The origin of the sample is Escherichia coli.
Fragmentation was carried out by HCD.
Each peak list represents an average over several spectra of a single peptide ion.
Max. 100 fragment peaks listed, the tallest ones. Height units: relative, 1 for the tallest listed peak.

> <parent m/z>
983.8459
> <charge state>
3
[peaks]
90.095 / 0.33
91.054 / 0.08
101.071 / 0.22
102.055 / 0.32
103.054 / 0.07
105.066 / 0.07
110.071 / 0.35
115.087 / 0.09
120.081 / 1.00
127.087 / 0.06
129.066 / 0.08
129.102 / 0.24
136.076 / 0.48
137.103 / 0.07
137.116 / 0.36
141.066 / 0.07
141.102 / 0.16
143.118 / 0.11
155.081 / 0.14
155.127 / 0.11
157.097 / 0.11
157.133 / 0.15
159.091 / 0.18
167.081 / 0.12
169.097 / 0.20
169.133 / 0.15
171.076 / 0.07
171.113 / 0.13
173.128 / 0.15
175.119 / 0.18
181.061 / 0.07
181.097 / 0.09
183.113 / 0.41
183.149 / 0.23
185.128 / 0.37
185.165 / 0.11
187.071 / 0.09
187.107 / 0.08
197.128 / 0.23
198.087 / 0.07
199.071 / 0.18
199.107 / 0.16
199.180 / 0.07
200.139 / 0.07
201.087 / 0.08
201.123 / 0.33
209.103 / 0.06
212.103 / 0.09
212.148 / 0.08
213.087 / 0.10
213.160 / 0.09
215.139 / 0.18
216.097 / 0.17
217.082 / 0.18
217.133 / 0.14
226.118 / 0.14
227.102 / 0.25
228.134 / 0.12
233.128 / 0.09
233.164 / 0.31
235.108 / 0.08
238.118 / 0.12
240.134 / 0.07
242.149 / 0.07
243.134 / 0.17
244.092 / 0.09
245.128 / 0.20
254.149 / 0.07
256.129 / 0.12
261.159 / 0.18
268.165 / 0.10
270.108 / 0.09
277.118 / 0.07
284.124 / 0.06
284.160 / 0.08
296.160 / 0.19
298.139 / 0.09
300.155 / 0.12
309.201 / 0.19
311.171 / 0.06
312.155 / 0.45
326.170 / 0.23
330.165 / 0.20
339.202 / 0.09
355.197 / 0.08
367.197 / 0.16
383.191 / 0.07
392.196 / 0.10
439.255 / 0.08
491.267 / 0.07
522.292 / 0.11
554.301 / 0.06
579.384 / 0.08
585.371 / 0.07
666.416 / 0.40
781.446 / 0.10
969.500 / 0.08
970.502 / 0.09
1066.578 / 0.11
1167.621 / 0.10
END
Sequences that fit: {"LSELPSAWSVAHYVELTGEVDSPLLAR[+10.0083]": "90%"}
Molecular formula: C127[13C]6H207N29[15N]4O42 | Matched intensity: 29% | Source protein: Enterobactin synthase component F (entF, P11454) | Taxon: Escherichia coli | Order not fixed by the main ion series: L1-S2, L4-L16, G18-V20, P23-A26
Ions assigned:
y1	185.128
y5	579.384
y6	666.416
y7	781.446
y10	1066.578
y11	1167.621
b2	201.123
b3	330.165
b2-H2O	183.113
b3-H2O	312.155
b5-H2O	522.292
a2	173.128
internal PSA-H2O	238.118
internal PSA	256.129
imm(E)	102.055
imm(H)	110.071
imm(Y)	136.076
imm(W)	159.091